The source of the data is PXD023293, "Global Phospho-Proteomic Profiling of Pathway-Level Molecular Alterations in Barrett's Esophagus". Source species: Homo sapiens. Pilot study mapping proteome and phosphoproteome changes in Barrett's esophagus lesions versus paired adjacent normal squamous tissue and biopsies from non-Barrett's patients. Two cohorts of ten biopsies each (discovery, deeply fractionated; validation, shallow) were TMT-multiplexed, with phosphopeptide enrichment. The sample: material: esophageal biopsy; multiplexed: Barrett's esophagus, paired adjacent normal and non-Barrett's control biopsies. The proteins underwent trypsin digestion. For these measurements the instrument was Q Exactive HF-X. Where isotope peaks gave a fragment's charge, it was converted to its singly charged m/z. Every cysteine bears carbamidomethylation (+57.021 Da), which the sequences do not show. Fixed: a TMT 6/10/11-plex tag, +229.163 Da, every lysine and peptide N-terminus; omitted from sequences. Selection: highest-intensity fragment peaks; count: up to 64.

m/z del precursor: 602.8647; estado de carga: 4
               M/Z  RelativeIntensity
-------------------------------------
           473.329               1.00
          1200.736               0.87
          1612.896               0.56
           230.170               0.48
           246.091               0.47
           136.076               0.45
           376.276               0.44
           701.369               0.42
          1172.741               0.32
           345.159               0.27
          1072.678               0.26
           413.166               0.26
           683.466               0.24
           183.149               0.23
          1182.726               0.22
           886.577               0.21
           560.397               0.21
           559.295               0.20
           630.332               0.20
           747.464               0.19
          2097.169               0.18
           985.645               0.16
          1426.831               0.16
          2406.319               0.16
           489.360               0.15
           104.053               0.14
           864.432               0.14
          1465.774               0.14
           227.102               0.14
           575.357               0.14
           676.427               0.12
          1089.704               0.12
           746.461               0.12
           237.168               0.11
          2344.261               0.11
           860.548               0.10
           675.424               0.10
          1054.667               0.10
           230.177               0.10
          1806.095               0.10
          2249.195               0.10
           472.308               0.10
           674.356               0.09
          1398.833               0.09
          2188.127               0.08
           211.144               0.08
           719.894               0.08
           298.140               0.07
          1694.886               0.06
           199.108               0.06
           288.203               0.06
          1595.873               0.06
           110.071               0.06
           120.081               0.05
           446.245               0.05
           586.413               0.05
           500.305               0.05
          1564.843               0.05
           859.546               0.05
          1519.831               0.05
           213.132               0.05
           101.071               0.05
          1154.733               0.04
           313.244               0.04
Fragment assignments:
376.28	y(1)
473.33	y(2)
237.17	y(2)^2
586.41	y(3)
683.47	y(4)
886.58	b(4)
985.65	b(5)
1072.68	b(6)
1200.74	b(7)
1426.83	b(9)
1612.90	b(11)
1054.67	b(6)-18
1182.73	b(7)-18
1595.87	b(11)-17
1172.74	a(7)
1398.83	a(9)
298.14	internal PEA
413.17	internal PEAD
101.07	imm Q
230.17	cleaved tag
Suggested sequence: AKVEVSQPEADLPLPK
Confidence: 0.99
Not ruled out: -
Mods: only the fixed ones
Elemental formula: C101[13C]12H189N22[15N]3O31
Monoisotopic mass: 2407.4295 Da
Explained intensity: 49%
Cleavages seen: 10 of 15
Protein: Protein AHNAK2 (AHNAK2, Q8IVF2)
Precursor neutral mass: 2407.430 Da